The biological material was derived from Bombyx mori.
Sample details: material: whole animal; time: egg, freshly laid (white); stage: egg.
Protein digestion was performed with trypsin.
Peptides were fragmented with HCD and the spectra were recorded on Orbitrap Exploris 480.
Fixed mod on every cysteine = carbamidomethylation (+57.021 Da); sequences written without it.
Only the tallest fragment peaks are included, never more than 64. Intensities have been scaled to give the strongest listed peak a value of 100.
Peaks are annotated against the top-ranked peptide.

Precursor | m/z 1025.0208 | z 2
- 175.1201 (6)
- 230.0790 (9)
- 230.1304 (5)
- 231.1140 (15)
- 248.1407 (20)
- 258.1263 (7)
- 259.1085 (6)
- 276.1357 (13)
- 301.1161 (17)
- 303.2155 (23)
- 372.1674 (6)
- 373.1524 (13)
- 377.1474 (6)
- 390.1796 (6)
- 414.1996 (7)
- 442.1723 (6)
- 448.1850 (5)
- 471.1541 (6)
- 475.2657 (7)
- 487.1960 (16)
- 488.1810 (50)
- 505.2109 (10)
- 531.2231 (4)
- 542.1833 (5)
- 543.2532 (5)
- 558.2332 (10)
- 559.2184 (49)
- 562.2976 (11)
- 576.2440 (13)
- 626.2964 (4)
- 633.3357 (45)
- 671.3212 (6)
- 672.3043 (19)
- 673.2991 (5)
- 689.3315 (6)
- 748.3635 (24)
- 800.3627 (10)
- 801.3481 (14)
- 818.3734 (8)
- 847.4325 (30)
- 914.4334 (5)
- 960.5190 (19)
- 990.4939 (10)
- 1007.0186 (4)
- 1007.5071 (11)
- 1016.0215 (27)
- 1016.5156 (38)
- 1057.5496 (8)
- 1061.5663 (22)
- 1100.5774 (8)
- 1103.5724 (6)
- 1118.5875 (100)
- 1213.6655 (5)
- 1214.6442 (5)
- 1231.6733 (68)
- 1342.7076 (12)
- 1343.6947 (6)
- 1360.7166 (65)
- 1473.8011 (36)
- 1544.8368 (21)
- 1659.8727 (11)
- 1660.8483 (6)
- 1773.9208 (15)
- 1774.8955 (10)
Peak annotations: 303.2155 [y2 +RK], 475.2657 [y4 +GD], 562.2976 [y5 +S], 633.3357 [y6 +A], 748.3635 [y7 +N[Deamidated]], 847.4325 [y8 +V], 960.5190 [y9 +I], 1061.5663 [y10 +T], 1118.5875 [y11 +G], 1231.6733 [y12 +L], 1360.7166 [y13 +E], 1473.8011 [y14 +L], 1544.8368 [y15 +A], 1659.8727 [y16 +D], 1773.9208 [y17 +N], 276.1357 [b2 +QF], 390.1796 [b3 +N], 505.2109 [b4 +D], 576.2440 [b5 +A], 689.3315 [b6 +L], 818.3734 [b7 +E], 1100.5774 [y11-H2O], 1213.6655 [y12-H2O], 1214.6442 [y12-NH3], 1342.7076 [y13-H2O], 1343.6947 [y13-NH3], 258.1263 [b2-H2O], 259.1085 [b2-NH3], 372.1674 [b3-H2O], 373.1524 [b3-NH3], 487.1960 [b4-H2O], 488.1810 [b4-NH3], 558.2332 [b5-H2O], 559.2184 [b5-NH3], 671.3212 [b6-H2O], 672.3043 [b6-NH3], 800.3627 [b7-H2O], 801.3481 [b7-NH3], 914.4334 [b8-NH3], 248.1407 [a2], 1016.0215 [p-H2O²⁺], 1016.5156 [p-NH3²⁺], 230.0790 [int ND], 301.1161 [int NDA], 377.1474 [int FND], 414.1996 [int NDAL], 448.1850 [int FNDA]
Peptide matches:
1. QFNDALELGTIVN[Deamidated]ASGDRK 0.99
Calculated monoisotopic mass: 2048.0174 Da | Precursor mass error: +4.7 ppm | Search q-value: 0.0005 | Stretches of unproven order: Q1-F2, G16-D17, R18-K19